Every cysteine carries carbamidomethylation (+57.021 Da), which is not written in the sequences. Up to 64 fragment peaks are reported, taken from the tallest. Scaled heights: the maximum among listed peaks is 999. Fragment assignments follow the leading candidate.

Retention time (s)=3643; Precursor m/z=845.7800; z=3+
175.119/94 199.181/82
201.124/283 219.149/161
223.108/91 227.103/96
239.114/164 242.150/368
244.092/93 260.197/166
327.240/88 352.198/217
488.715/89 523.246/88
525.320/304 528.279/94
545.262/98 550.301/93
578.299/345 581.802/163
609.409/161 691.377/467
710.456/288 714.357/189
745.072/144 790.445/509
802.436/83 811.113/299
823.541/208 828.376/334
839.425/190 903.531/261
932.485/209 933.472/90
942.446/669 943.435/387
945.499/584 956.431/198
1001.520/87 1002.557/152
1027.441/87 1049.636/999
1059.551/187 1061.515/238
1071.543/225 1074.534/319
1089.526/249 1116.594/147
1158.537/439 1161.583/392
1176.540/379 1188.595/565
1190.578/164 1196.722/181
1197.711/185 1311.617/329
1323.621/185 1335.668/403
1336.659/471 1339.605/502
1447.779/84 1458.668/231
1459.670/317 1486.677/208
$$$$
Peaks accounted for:
| m/z | ion |
|---|---|
| 260.197 | y2 +IK |
| 609.409 | y5 +HIV |
| 710.456 | y6 +T |
| 823.541 | y7 +I |
| 1049.636 | y9 +PE |
| 525.320 | y9++ |
| 528.279 | b4 |
| 714.357 | b5 +W |
| 942.446 | b7 +NN |
| 1089.526 | b8 +F |
| 545.262 | b8++ |
| 1176.540 | b9 +S |
| 1339.605 | b10 +Y |
| 1486.677 | b11 +F |
| 1158.537 | b9-H2O |
| 1061.515 | a8 |
| 1311.617 | a10 |
| 352.198 | int(ITH) |
| 691.377 | int(PEITHI) |
Sequences that fit: {"IREEWNNFSYFPEITHIVIK": 0.90}
Modifications: none
Calculated monoisotopic mass: 2534.2958 Da
Precursor error: +8.8 ppm
Bond coverage: 11 of 19
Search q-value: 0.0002
Species: Homo sapiens
Observed mass: 2534.318 Da

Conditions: Species of origin: Homo sapiens. Recorded for this sample: strain: HEK293T; material: cells; treatment: paclitaxel (mitotic arrest); time: mitosis; medium: DMEM with 10% fetal bovine serum; extract: anti-FLAG immunoprecipitation, in-gel digest. Proteins were cut into peptides with trypsin. Spectra were acquired by HCD fragmentation; the instrument was Q Exactive HF.